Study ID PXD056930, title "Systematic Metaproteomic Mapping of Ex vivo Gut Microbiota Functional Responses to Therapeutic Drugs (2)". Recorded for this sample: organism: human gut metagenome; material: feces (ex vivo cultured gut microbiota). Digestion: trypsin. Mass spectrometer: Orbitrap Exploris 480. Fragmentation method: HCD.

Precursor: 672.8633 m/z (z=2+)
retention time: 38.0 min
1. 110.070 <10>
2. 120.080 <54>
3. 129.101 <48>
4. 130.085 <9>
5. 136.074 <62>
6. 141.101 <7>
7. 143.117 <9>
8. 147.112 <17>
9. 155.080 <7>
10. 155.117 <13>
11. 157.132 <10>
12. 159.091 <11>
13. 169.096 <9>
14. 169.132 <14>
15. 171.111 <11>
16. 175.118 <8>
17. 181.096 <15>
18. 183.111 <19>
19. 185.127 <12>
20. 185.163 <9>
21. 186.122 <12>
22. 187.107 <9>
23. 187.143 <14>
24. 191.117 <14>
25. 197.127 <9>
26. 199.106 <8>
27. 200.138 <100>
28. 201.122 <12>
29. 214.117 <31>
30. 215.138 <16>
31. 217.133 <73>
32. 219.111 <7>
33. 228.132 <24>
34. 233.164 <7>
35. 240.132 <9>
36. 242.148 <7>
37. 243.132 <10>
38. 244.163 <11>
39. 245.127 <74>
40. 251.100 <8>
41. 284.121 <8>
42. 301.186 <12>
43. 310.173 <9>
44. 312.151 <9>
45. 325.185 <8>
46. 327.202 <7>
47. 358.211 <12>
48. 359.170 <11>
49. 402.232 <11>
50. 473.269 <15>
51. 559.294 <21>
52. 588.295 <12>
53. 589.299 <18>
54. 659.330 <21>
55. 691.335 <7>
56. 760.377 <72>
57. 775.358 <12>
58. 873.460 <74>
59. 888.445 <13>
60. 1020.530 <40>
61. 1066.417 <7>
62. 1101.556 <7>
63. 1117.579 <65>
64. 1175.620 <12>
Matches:
* NLPFITADATGPK, probability 99%
PTMs: none; Mass error: +2.6 ppm; Bond coverage: 11 of 12; Measured neutral mass: 1343.712 Da; Specificity: one end was not made by the enzyme; Residues whose order the peaks leave open: N1-L2
Fragment assignments:
1. 110.070 <10> = ?
2. 120.080 <54> = F immonium
3. 129.101 <48> = y1-H2O
4. 130.085 <9> = y1-NH3
5. 136.074 <62> = ?
6. 141.101 <7> = ?
7. 143.117 <9> = ?
8. 147.112 <17> = y1
9. 155.080 <7> = int GP
10. 155.117 <13> = ?
11. 157.132 <10> = ?
12. 159.091 <11> = ?
13. 169.096 <9> = ?
14. 169.132 <14> = ?
15. 171.111 <11> = ?
16. 175.118 <8> = ?
17. 181.096 <15> = ?
18. 183.111 <19> = ?
19. 185.127 <12> = ?
20. 185.163 <9> = ?
21. 186.122 <12> = ?
22. 187.107 <9> = ?
23. 187.143 <14> = int IT-CO
24. 191.117 <14> = ?
25. 197.127 <9> = int IT-H2O
26. 199.106 <8> = ?
27. 200.138 <100> = a2
28. 201.122 <12> = ?
29. 214.117 <31> = ?
30. 215.138 <16> = int IT
31. 217.133 <73> = int PF-CO
32. 219.111 <7> = ?
33. 228.132 <24> = b2
34. 233.164 <7> = ?
35. 240.132 <9> = ?
36. 242.148 <7> = ?
37. 243.132 <10> = ?
38. 244.163 <11> = y2
39. 245.127 <74> = int PF
40. 251.100 <8> = ?
41. 284.121 <8> = ?
42. 301.186 <12> = y3
43. 310.173 <9> = ?
44. 312.151 <9> = ?
45. 325.185 <8> = b3
46. 327.202 <7> = ?
47. 358.211 <12> = int LPF
48. 359.170 <11> = ?
49. 402.232 <11> = y4
50. 473.269 <15> = y5
51. 559.294 <21> = y11^2
52. 588.295 <12> = y6
53. 589.299 <18> = ?
54. 659.330 <21> = y7
55. 691.335 <7> = ?
56. 760.377 <72> = y8
57. 775.358 <12> = ?
58. 873.460 <74> = y9
59. 888.445 <13> = ?
60. 1020.530 <40> = y10
61. 1066.417 <7> = ?
62. 1101.556 <7> = b11
63. 1117.579 <65> = y11
64. 1175.620 <12> = ?